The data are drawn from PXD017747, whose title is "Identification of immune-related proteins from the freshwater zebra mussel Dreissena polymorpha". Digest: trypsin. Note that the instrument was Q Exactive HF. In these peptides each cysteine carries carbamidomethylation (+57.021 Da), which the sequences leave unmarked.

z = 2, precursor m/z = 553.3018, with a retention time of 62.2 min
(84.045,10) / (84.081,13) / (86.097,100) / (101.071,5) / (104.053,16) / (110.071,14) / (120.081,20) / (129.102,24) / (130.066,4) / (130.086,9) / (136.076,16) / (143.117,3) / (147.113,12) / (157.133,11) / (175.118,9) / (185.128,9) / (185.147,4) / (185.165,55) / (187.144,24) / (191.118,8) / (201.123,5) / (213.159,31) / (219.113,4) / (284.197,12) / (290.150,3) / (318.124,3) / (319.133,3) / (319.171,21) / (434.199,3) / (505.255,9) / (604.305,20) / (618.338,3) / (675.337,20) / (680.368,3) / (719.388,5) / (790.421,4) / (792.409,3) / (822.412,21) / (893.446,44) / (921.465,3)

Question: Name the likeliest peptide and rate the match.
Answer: VIAFAGLDSGR
Confidence: 99%

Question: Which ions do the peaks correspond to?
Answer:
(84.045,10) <none> / (84.081,13) <none> / (86.097,100) <L/I immonium> / (101.071,5) <none> / (104.053,16) <none> / (110.071,14) <none> / (120.081,20) <F immonium> / (129.102,24) <none> / (130.066,4) <none> / (130.086,9) <none> / (136.076,16) <none> / (143.117,3) <none> / (147.113,12) <none> / (157.133,11) <int. IA-28> / (175.118,9) <y1> / (185.128,9) <int. IA> / (185.147,4) <none> / (185.165,55) <a2> / (187.144,24) <none> / (191.118,8) <int. AF-28> / (201.123,5) <none> / (213.159,31) <b2> / (219.113,4) <int. AF> / (284.197,12) <b3> / (290.150,3) <int. AFA> / (318.124,3) <none> / (319.133,3) <none> / (319.171,21) <y3> / (434.199,3) <y4> / (505.255,9) <none> / (604.305,20) <y6> / (618.338,3) <none> / (675.337,20) <y7> / (680.368,3) <none> / (719.388,5) <none> / (790.421,4) <none> / (792.409,3) <none> / (822.412,21) <y8> / (893.446,44) <y9> / (921.465,3) <none>

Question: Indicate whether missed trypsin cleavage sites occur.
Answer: Missed cleavages: none.

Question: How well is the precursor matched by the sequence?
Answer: Compared with the calculated m/z (553.3037), the error amounts to -3.4 ppm.

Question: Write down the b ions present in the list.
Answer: b2 and b3.

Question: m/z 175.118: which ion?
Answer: That's y1 at m/z 175.118, in other words the last residue (R), charge 1+.